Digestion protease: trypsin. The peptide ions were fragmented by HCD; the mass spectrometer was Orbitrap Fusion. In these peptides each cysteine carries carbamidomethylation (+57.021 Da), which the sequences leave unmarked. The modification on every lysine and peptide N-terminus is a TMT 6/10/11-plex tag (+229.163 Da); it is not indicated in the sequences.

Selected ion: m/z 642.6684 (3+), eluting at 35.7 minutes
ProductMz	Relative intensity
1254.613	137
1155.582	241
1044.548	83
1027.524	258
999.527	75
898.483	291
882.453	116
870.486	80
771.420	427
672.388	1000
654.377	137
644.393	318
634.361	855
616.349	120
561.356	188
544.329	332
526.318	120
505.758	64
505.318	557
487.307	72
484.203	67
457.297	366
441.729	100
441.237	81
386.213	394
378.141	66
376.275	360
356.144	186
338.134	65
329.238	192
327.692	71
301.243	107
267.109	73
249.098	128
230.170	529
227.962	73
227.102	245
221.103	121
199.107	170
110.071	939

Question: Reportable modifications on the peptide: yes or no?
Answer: No, none.

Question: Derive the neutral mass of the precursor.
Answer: The value is 1924.983 Da, the product of (m/z − 1.00728) and 3.

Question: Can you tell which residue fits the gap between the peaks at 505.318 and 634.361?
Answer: The spacing comes out at 129.043. That corresponds to glutamate (E), residue mass 129.043.

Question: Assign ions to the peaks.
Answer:
| m/z | ion |
|---|---|
| 376.275 | y1 +K |
| 505.318 | y2 +E |
| 634.361 | y3 +E |
| 771.420 | y4 +H |
| 386.213 | y4 2+ |
| 1254.613 | y8 |
| 329.238 | b1 +V |
| 457.297 | b2 +Q |
| 544.329 | b3 +S |
| 672.388 | b4 +Q |
| 898.483 | b6 +PE |
| 1027.524 | b7 +E |
| 1155.582 | b8 +Q |
| 487.307 | y2-H2O |
| 616.349 | y3-H2O |
| 882.453 | y5-NH3 |
| 441.237 | y5-H2O 2+ |
| 441.729 | y5-NH3 2+ |
| 505.758 | y6-H2O 2+ |
| 526.318 | b3-H2O |
| 654.377 | b4-H2O |
| 301.243 | a1 |
| 644.393 | a4 |
| 870.486 | a6 |
| 999.527 | a7 |
| 199.107 | internal PE-CO |
| 227.102 | internal PE |
| 249.098 | internal HE-H2O |
| 267.109 | internal HE |
| 338.134 | internal PEE-H2O |
| 356.144 | internal PEE |
| 484.203 | internal QPEE |
| 110.071 | H immonium |
| 230.170 | intact tag |

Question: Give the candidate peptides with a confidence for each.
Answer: VQSQPEEQHEEK (very strong, 99%)

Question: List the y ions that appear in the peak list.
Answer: y1, y2, y3, y4 and y8.

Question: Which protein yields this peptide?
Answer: dihydropyrimidinase (CRMP, Q8IPQ2), residues 495 to 506.

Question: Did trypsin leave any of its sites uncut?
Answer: Count: 0.

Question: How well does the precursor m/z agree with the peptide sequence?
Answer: The calculated value is m/z 642.6705, and the resulting error is -3.2 ppm.